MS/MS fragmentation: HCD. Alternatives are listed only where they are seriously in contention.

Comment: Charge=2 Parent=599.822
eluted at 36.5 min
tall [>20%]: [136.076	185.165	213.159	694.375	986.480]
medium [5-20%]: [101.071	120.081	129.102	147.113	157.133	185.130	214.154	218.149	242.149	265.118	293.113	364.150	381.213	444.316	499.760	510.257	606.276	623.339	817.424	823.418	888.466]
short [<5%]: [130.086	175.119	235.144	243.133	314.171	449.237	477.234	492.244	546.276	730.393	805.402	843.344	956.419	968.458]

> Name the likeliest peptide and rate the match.
1) LVYEALEYAK | 99%

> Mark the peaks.
129.102 → y1-18
130.086 → y1-17
136.076 → imm. Y
147.113 → y1
157.133 → int. AL-28
185.130 → int. AL
185.165 → a2
213.159 → b2
218.149 → y2
243.133 → int. LE
265.118 → int. YE-28
293.113 → int. YE
314.171 → int. EAL
364.150 → int. YEA
381.213 → y3
477.234 → int. YEAL
492.244 → y4-18
510.257 → y4
623.339 → y5
694.375 → y6
805.402 → y7-18
823.418 → y7
986.480 → y8

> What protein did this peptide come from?
Regulator of microtubule dynamics protein 1 (RMDN1, Q96DB5), residues 142 to 151.

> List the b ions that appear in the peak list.
b2.

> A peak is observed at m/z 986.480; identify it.
Assignment for m/z 986.480: y8, i.e. the last 8 residues (YEALEYAK), charge 1+.